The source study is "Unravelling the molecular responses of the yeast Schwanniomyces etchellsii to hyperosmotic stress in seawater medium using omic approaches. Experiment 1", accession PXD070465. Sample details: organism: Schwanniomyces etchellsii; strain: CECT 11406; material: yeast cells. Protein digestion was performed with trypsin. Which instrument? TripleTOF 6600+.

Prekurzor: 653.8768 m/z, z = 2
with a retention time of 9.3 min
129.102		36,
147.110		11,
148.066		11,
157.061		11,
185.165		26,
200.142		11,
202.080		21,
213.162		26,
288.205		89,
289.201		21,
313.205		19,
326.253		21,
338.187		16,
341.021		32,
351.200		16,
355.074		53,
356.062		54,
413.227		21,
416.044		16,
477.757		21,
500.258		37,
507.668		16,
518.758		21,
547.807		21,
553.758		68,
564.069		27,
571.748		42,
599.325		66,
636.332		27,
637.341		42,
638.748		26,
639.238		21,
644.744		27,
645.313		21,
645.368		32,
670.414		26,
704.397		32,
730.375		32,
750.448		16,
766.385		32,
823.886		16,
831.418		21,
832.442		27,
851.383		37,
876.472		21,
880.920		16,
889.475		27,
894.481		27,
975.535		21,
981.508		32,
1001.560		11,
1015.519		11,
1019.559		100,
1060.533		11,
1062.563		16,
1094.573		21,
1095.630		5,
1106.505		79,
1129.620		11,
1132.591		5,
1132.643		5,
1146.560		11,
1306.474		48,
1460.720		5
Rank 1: VLLSKEPHDIR
Chance of being right: 99%
Modifications: none
Error: -1.1 ppm
Bonds covered: 7 of 10
Neutral mass: 1305.739 Da
Peak identities:
1019.559 b9
288.205 y2
637.341 y5
981.508 y8
645.368 parent-NH3 2+
766.385 y6
894.481 y7
185.165 a2
213.162 b2
670.414 b6
547.807 y9 2+
876.472 y7-H2O
750.448 b7-NH3
1001.560 b9-H2O
1132.643 b10